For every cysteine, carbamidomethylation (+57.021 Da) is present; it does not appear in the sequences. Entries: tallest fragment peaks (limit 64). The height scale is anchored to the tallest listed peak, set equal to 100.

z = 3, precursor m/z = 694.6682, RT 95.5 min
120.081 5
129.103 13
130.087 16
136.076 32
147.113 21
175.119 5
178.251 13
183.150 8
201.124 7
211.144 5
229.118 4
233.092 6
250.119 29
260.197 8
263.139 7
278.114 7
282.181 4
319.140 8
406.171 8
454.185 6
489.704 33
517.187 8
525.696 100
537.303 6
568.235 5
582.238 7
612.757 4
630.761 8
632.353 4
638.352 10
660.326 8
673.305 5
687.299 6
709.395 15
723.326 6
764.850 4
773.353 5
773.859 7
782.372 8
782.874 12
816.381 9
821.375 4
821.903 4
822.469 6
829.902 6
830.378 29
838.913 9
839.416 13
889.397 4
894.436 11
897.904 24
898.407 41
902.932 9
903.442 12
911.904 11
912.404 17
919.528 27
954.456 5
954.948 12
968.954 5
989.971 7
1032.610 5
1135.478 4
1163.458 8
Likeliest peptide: NYQISQYDLPLATGGYLK, carrying a calcium ion in place of two protons (+37.947 Da) at an undetermined site
Assignment confidence: 0.90
Measured neutral mass: 2080.983 Da
Interpreted peaks: y1 (147.113) | y2 (260.197) | y5 (537.303) | y6 (638.352) | y7 (709.395) | y8 (822.469) | y9 (919.528) | y10 (1032.610) | y14++ (782.372) | y15++ (838.913) | y16++ (902.932) | b2 (278.114) | b3 (406.171) | b9 (1163.458) | y1-H2O (129.103) | y1-NH3 (130.087) | y14-H2O++ (773.353) | y14-NH3++ (773.859) | y15-H2O++ (829.902) | y16-NH3++ (894.436) | a2 (250.119) | a9 (1135.478) | int(PLA) (282.181) | immonium Y (136.076) | y14++ isotope (782.874) | y15++ isotope (839.416)

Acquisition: The origin of the sample is Moorella thermoacetica ATCC 39073. Sample conditions: strain: ATCC 39073. The peptides result from digestion with trypsin. Fragmentation by HCD; spectra measured on Orbitrap Fusion Lumos.